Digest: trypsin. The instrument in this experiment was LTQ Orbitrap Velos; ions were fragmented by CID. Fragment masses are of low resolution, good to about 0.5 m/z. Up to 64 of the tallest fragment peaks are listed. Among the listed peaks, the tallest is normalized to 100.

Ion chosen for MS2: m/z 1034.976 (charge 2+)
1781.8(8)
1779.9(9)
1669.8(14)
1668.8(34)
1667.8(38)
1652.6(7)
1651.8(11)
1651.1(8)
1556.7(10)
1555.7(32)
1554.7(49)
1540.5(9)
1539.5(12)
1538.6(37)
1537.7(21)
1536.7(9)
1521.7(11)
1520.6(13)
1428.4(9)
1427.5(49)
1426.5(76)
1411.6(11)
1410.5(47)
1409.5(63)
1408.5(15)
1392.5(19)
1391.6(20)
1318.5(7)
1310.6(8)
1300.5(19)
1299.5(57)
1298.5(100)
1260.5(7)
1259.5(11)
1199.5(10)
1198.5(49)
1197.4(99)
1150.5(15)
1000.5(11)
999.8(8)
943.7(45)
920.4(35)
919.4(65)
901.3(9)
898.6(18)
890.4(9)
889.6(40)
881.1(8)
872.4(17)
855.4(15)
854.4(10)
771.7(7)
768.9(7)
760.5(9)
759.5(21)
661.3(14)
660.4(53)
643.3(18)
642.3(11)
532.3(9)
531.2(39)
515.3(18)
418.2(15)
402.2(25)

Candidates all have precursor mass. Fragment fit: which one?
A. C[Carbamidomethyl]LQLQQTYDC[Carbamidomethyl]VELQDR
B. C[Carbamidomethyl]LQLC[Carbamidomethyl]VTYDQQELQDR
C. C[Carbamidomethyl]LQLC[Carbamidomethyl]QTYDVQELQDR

Select A (C[Carbamidomethyl]LQLQQTYDC[Carbamidomethyl]VELQDR).

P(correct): 0.99
Explained peaks: y3 418.2; y4 531.2; y5 660.4; y6 759.5; y7 919.4; y9 1197.4; y10 1298.5; y11 1426.5; y12 1554.7; y13 1667.8; y14++ 898.6; b3 402.2; b4 515.3; b5 643.3; b7 872.4; b9 1150.5; b10 1310.6; b11 1409.5; b12 1538.6; b13 1651.8; b14 1779.9; y5-H2O 642.3; y7-H2O 901.3; y11-H2O 1408.5; y12-NH3 1537.7; y12-H2O++ 768.9; b7-H2O 854.4; b7-NH3 855.4; b11-H2O 1391.6; b12-H2O 1520.6; y4 13C 532.3; y5 13C 661.3; y6 13C 760.5; y7 13C 920.4; y9 13C 1198.5; y10 13C 1299.5; b11-H2O 13C 1392.5; b11 13C 1410.5; y11 13C 1427.5; b12-H2O 13C 1521.7; b12 13C 1539.5; y12 13C 1555.7; b13 13C 1652.6; y13 13C 1668.8